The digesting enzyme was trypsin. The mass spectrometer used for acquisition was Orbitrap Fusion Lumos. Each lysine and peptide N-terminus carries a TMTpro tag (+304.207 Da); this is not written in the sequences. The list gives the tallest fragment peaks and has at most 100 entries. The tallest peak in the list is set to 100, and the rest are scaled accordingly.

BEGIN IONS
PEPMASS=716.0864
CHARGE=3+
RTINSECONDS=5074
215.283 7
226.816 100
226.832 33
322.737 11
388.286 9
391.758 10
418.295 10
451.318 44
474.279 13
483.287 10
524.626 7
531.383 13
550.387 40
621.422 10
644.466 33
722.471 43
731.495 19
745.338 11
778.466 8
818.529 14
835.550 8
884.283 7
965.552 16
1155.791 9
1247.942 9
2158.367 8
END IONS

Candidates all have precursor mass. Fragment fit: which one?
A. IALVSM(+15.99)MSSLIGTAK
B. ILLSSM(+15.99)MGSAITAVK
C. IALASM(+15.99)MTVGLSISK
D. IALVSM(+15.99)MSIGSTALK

ILLSSM(+15.99)MGSAITAVK, labeled B. Series b and y, matched ions: 2 for A, 11 for B, 2 for C and 2 for D.

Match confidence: 98%
Ions assigned:
418.30 → b1
451.32 → y1
531.38 → b2
550.39 → y2
621.42 → y3
644.47 → b3
722.47 → y4
731.50 → b4
818.53 → b5
835.55 → y5
965.55 → b6